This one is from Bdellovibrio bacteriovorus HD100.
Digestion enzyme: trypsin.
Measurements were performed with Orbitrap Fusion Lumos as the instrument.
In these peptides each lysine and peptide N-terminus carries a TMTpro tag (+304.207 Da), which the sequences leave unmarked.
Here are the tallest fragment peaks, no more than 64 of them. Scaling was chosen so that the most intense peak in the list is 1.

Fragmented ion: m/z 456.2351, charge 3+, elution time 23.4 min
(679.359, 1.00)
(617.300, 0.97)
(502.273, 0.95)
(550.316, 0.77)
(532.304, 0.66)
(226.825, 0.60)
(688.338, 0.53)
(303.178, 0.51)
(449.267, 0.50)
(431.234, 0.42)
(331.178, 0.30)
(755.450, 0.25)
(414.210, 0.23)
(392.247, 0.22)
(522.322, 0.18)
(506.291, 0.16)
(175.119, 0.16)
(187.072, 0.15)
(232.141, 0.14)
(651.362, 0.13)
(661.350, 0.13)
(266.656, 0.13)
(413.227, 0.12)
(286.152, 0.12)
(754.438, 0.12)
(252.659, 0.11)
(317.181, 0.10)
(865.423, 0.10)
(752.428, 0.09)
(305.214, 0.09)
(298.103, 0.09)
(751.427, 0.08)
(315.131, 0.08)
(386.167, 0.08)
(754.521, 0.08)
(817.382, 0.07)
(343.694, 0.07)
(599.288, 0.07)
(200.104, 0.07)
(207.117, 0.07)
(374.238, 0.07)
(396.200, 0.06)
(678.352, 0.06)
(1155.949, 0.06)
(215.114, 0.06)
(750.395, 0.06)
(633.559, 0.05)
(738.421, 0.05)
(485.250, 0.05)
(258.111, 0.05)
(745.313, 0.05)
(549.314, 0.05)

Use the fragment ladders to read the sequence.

Taking the precursor at m/z 456.2351 with its charge of 3+, we get a neutral mass of 1365.683 Da.

y ladder (C-terminus first), start = water + proton (19.018):
y1 175.119: +156.101 = R
y2 232.141: +57.022 = G
y3 303.178: +71.037 = A
y4 431.234: +128.056 = Q
y5 502.273: +71.039 = A
y6 617.300: +115.027 = D
y7 688.338: +71.038 = A
y8 817.382: +129.044 = E
Interval from the last y ion to the full peptide (MH+): 549.31 = possibly M + N, after taking off the terminal +304.21 (order not shown)

b ladder, starting at 1.007 for a proton, read from the N-terminus:
b1 392.247: +391.240 = S with the terminal +304.21
b2 449.267: +57.020 = G
b3 550.316: +101.049 = T
b4 679.359: +129.043 = E
b5 750.395: +71.036 = A
b6 865.423: +115.028 = D

Matched to SGTEADAQAGR, 1365.681 Da calc.

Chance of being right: 99%
Marked peaks: 175.12 [y1] | 232.14 [y2] | 303.18 [y3] | 431.23 [y4] | 502.27 [y5] | 617.30 [y6] | 688.34 [y7] | 817.38 [y8] | 392.25 [b1] | 449.27 [b2] | 550.32 [b3] | 679.36 [b4] | 750.40 [b5] | 865.42 [b6] | 215.11 [y2-17] | 286.15 [y3-17] | 413.23 [y4-18] | 414.21 [y4-17] | 485.25 [y5-17] | 599.29 [y6-18] | 532.30 [b3-18] | 661.35 [b4-18] | 522.32 [a3] | 651.36 [a4] | 187.07 [AD internal] | 200.10 [AQ internal] | 258.11 [ADA internal] | 315.13 [DAQ internal] | 386.17 [ADAQ internal] | 305.21 [cleaved tag]